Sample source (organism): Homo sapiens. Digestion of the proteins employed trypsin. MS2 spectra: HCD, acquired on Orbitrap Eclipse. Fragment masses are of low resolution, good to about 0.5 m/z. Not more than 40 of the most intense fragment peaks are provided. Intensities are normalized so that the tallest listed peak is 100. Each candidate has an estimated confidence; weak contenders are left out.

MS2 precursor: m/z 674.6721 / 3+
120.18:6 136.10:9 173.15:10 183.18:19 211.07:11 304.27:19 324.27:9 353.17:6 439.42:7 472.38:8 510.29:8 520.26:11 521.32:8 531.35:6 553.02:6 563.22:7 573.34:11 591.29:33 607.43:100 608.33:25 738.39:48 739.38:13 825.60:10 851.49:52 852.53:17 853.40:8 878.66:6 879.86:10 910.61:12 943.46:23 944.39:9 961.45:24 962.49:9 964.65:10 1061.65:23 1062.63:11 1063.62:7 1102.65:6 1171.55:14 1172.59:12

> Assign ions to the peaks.
439.42 is y3+ +YTR, 510.29 is y4+ +A, 607.43 is y5+ +P, 304.27 is y5++, 738.39 is y6+ +M, 851.49 is y7+ +L, 964.65 is y8+ +I, 1061.65 is y9+ +P, 531.35 is y9++, 520.26 is b5+, 591.29 is b6+ +A, 961.45 is b10+, 1171.55 is b12+ +PI, 910.61 is y17-H2O++, 573.34 is b6-H2O+, 943.46 is b10-H2O+, 472.38 is b10-H2O++, 563.22 is a6+, 136.10 is imm Y, 608.33 is y5+ isotope, 739.38 is y6+ isotope, 852.53 is y7+ isotope, 944.39 is b10-H2O+ isotope, 962.49 is b10+ isotope, 1062.63 is y9+ isotope, 1172.59 is b12+ isotope

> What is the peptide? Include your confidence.
- PSTAYAPEGSPILMPAYTR	0.99

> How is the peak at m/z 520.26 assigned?
m/z 520.26: b5+, the first 5 residues (PSTAY), charge 1+.